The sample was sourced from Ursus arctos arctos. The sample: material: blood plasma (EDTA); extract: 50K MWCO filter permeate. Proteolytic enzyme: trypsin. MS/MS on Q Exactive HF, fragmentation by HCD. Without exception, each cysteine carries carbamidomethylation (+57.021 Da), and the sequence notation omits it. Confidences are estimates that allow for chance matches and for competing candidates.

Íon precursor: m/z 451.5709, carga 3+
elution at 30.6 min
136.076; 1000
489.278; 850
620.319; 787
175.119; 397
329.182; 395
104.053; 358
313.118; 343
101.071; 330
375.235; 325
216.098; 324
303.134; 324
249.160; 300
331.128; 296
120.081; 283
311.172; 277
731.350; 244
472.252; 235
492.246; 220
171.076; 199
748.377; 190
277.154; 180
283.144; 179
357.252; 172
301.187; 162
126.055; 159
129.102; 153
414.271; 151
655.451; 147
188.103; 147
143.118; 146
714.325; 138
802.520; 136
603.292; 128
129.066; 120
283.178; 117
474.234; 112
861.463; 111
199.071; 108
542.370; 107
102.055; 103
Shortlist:
* NTLYLQMNSLR (prob. 99%)
Formula: C58H97N17O18S; Calculated mass: 1351.6918 Da; Bond coverage: 8 of 10; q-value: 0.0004; Residues whose order the peaks leave open: N1-T2, S9-L10
Identified fragments: 175.119 (y1); 375.235 (y3); 489.278 (y4); 620.319 (y5); 748.377 (y6); 861.463 (y7); 216.098 (b2); 329.182 (b3); 492.246 (b4); 472.252 (y4-NH3); 603.292 (y5-NH3); 731.350 (y6-NH3); 199.071 (b2-NH3); 311.172 (b3-H2O); 474.234 (b4-H2O); 188.103 (a2); 301.187 (a3); 249.160 (int LY-CO); 277.154 (int LY); 101.071 (immonium Q); 104.053 (immonium M); 136.076 (immonium Y)